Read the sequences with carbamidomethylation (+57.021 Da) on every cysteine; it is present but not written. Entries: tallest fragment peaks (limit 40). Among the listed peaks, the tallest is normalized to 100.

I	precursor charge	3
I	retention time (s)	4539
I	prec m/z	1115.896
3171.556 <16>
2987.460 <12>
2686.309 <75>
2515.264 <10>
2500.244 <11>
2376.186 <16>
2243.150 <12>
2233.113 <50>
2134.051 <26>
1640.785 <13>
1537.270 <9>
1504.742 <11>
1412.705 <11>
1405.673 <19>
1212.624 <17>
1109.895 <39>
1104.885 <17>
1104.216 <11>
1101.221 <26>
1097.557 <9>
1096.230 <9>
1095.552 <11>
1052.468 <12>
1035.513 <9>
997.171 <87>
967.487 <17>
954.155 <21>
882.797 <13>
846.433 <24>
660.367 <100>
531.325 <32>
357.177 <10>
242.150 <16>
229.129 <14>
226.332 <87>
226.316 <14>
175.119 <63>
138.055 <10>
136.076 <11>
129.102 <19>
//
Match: LQDETNLRLEAENNLAVYRQEADEATLAR (0.90)
Modified residues: none; Elemental formula: C140H229N43O52; Calculated mass: 3344.6597 Da; Share of listed intensity explained: 68%; Protein: Glial fibrillary acidic protein (Gfap, P47819); Residues whose order the peaks leave open: L1-Q2, E4-R8, L9-E10, A11-E12, L15-R19, Q20-E21, A22-D23, A25-T26, L27-A28
Fragment matches: Y immonium = 136.076, y1 = 175.119, y2-NH3 = 229.129, b2 = 242.150, b3 = 357.177, y5 = 531.325, y6 = 660.367, y8 = 846.433, y17 2+ = 967.487, y26 3+ = 997.171, b18-NH3 2+ = 1035.513, prec-H2O 3+ = 1109.895, b10 = 1212.624, y12-NH3 = 1405.673, b12 = 1412.705, y13-NH3 = 1504.742, b14 = 1640.785, y19 = 2134.051, b19 = 2243.150, y21 = 2376.186, b21 = 2500.244, y22-NH3 = 2515.264, b23 = 2686.309, b26 = 2987.460, b28 = 3171.556

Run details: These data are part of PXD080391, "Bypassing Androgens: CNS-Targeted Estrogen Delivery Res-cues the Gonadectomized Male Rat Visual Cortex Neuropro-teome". The biological material was derived from Rattus norvegicus. The sample: strain: Brown Norway; material: visual cortex; treatment: orchiectomy. enzyme=trypsin. Measurements were performed with Orbitrap Exploris 480 as the instrument.